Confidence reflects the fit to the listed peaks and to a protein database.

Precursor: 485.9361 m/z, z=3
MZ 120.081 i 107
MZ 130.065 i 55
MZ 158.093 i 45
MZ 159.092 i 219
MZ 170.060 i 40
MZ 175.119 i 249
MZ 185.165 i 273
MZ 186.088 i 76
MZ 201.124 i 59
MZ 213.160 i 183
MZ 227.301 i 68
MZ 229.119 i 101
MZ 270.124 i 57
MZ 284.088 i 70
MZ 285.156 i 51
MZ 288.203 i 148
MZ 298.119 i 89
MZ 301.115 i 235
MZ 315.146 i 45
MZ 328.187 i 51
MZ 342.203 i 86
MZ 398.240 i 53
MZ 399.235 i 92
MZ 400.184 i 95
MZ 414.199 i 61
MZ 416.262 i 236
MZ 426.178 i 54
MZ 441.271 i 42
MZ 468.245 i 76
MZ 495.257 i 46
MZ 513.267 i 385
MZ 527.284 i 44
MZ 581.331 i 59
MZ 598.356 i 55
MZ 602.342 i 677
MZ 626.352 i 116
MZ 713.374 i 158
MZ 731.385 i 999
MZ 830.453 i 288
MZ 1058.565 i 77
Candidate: IVGQDLVEWQIR 0.99
Molecular formula: C66H106N18O19
Calculated mass: 1454.7882 Da
Precursor mass error: -1.2 ppm
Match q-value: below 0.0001
Order taken from the database: I1-V2, G3-Q4
Fragment ions:
731.385	y5
602.342	y4
513.267	b5
830.453	y6
185.165	a2
175.119	y1
416.262	y3
301.115	internal-GQD
159.092	imm W
213.160	b2
713.374	y5-H2O
288.203	y2
626.352	b6
229.119	internal-DL
400.184	internal-VGQD
399.235	y3-NH3
342.203	internal-LVE
1058.565	y8
186.088	internal-GQ
414.199	internal-GQDL
201.124	internal-DL-CO
598.356	a6
398.240	b4
328.187	internal-DLV
285.156	internal-VGQ
495.257	b5-H2O
158.093	y1-NH3
315.146	internal-WQ

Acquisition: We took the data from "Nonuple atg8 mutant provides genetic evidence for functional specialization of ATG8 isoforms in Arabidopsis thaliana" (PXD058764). The biological material was derived from Arabidopsis thaliana. Sample details: strain: Col-0; material: seedlings, 7-day-old; extract: streptavidin pull-down of biotinylated proteins, on-bead trypsin digest. Protein digestion was performed with trypsin. Spectra were recorded on Orbitrap Exploris 480 using HCD fragmentation.